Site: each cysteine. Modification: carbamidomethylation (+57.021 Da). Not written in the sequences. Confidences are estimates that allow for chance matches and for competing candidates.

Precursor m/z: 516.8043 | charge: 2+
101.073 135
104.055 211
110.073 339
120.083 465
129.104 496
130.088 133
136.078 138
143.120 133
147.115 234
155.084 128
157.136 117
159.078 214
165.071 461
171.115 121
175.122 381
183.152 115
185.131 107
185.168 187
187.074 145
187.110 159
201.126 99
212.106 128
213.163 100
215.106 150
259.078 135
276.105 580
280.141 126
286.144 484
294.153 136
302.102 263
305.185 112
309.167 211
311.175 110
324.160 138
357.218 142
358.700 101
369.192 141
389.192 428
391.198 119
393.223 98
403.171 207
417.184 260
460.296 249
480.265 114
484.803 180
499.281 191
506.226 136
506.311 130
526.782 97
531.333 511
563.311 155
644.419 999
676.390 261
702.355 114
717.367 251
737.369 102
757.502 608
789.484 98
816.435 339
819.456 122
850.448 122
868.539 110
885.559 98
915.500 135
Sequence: M(ox)QILAALTR
ID confidence: 0.99
PTMs: oxidation on M1
Theoretical neutral mass: 1031.5798 Da
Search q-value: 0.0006
Residues the ladder does not order: A6-T8
Matched peaks: y1 175.122 | y4 460.296 | y5 531.333 | y6 644.419 | y7 757.502 | y8 885.559 | b2 276.105 | b3 389.192 | y8-NH3 868.539 | b2-CH4SO 212.106 | b2-NH3 259.078 | precursor-CH4SO²⁺ 484.803 | immonium Q 101.073 | immonium M 104.055
Probably co-isolated: KEVMDVLNIDSER, charge 3, m/z 516.60; its peaks: b3 357.218 | y3 391.198 | y4 506.226 | b6 702.355

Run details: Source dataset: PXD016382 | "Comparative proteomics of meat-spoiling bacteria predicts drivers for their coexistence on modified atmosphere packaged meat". Experimental condition: material: bacterial cells; medium: meat simulation medium; time: exponential growth phase. Proteins were proteolysed with trypsin. Instrument = Q Exactive HF-X; fragmentation = HCD.